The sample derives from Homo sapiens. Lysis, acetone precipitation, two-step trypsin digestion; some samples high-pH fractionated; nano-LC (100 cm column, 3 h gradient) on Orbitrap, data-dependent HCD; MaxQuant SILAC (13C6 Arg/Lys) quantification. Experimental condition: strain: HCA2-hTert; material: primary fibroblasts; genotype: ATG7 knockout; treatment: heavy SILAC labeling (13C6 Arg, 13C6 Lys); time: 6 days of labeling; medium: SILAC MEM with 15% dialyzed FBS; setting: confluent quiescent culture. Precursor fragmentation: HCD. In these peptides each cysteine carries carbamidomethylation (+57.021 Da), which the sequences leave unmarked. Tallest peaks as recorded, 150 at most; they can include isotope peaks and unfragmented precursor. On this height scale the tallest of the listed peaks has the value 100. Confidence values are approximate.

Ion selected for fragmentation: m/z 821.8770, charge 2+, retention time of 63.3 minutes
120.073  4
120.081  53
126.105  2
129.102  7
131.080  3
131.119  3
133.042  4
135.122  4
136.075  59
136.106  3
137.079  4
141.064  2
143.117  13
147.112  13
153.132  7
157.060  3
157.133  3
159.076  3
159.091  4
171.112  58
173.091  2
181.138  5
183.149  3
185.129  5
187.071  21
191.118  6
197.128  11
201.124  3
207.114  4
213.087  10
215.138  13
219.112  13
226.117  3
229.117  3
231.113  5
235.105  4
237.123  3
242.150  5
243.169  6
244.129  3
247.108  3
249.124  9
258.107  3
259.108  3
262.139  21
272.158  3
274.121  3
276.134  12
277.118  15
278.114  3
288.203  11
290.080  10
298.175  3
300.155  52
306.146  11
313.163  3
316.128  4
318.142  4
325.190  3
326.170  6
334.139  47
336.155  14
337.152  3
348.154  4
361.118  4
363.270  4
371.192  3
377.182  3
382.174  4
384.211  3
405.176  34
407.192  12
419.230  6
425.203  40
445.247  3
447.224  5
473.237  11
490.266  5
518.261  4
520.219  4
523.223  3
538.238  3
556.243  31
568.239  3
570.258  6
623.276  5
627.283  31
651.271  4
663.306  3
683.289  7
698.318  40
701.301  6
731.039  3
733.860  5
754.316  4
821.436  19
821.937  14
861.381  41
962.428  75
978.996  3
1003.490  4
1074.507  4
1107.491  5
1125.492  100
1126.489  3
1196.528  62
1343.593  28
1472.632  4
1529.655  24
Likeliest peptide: IGEFAYTYAAMYDK (prob. 99%)
Modified residues: none; Formula: C77H107N15O23S; Cleavages seen: 13 of 13; Stretches of unproven order: none
Assignments:
* 120.081 = imm(F)
* 129.102 = y1-H2O
* 136.075 = imm(Y)
* 137.079 = imm(Y) M+1
* 143.117 = a2
* 147.112 = y1
* 159.076 = internal-GE-CO
* 171.112 = b2
* 187.071 = internal-GE
* 191.118 = internal-FA-CO
* 207.114 = internal-AY-CO
* 219.112 = internal-FA
* 235.105 = internal-AY
* 244.129 = y2-H2O
* 249.124 = internal-EF-CO
* 259.108 = internal-EF-H2O
* 262.139 = y2
* 272.158 = a3
* 274.121 = internal-AAM
* 277.118 = internal-EF
* 300.155 = b3
* 306.146 = internal-YAA
* 316.128 = internal-GEF-H2O
* 318.142 = internal-AYT-H2O
* 334.139 = internal-GEF
* 336.155 = internal-AYT
* 348.154 = internal-EFA
* 382.174 = internal-FAY
* 405.176 = internal-GEFA
* 407.192 = y3-H2O
* 419.230 = a4
* 425.203 = y3
* 447.224 = b4
* 490.266 = a5
* 518.261 = b5
* 538.238 = y4-H2O
* 556.243 = y4
* 627.283 = y5
* 698.318 = y6
* 861.381 = y7
* 962.428 = y8
* 1125.492 = y9
* 1126.489 = y9 M+1
* 1196.528 = y10
* 1343.593 = y11
* 1472.632 = y12
* 1529.655 = y13